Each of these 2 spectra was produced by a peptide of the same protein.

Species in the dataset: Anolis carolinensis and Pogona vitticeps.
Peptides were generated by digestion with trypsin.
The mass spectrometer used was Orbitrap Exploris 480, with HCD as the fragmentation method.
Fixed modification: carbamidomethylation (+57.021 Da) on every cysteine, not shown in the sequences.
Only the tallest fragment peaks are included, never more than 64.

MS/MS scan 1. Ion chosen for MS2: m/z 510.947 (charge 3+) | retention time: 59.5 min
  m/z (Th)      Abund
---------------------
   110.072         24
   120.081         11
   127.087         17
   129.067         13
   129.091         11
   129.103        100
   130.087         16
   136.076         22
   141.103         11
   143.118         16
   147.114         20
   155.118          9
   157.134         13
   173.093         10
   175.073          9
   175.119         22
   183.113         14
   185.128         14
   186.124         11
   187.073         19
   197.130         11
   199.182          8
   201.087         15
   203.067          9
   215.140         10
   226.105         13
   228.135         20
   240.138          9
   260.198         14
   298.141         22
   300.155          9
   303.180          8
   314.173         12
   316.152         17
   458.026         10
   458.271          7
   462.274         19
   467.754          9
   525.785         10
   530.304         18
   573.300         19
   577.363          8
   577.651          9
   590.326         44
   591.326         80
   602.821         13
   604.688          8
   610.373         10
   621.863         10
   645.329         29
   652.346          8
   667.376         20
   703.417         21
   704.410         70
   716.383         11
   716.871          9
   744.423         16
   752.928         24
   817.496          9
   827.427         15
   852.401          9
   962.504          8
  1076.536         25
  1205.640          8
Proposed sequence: LNVKNEELEAMIK
Conf.: secure, 99%
Other possibilities: none found
Fragment matches:
m/z 129.103: y1-H2O
m/z 130.087: y1-NH3
m/z 147.114: y1
m/z 228.135: b2
m/z 260.198: y2
m/z 314.173: LEA internal
m/z 462.274: y4
m/z 573.300: y5-H2O
m/z 591.326: y5
m/z 602.821: y10(2+)
m/z 652.346: y11(2+)
m/z 704.410: y6
m/z 827.427: b7
m/z 962.504: y8
m/z 1076.536: y9

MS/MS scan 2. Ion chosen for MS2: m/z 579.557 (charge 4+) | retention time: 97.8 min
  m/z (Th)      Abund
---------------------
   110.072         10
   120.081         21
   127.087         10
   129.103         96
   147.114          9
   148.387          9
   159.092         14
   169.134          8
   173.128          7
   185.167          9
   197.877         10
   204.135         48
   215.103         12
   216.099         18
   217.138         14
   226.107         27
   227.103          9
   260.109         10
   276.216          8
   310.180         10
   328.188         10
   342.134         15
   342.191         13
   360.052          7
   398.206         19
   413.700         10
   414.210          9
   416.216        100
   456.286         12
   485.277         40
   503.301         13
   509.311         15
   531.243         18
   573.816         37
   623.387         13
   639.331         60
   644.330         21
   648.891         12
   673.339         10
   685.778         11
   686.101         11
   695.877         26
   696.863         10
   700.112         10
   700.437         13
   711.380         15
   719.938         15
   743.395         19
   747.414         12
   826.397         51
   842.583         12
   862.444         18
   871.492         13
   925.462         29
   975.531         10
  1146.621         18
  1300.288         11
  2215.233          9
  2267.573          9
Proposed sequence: LKGADPEDVIMGAFKVLDPDGK
Conf.: secure, 99%
Other possibilities: none found
Fragment matches:
m/z 120.081: imm. F
m/z 129.103: y1-H2O
m/z 147.114: y1
m/z 204.135: y2
m/z 215.103: DV internal
m/z 227.103: PE internal
m/z 260.109: MGA internal
m/z 328.188: DVI internal
m/z 342.134: DPE internal
m/z 398.206: y4-H2O
m/z 413.700: b8(2+)
m/z 416.216: y4
m/z 456.286: KVLD internal
m/z 485.277: b5
m/z 531.243: y5
m/z 573.816: y11(2+)
m/z 639.331: y12(2+)
m/z 644.330: y6
m/z 695.877: y13(2+)
m/z 711.380: b7
m/z 743.395: y7
m/z 826.397: b8
m/z 871.492: y8
m/z 925.462: b9
m/z 1146.621: y11

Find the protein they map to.
Myosin regulatory light chain 11 (MYL11, A0A6J0V8L8, Pogona vitticeps).

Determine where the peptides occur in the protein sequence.
LNVKNEELEAMIK (61-73), LKGADPEDVIMGAFKVLDPDGK (92-113).

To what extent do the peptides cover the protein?
35 out of 170 residues (21%).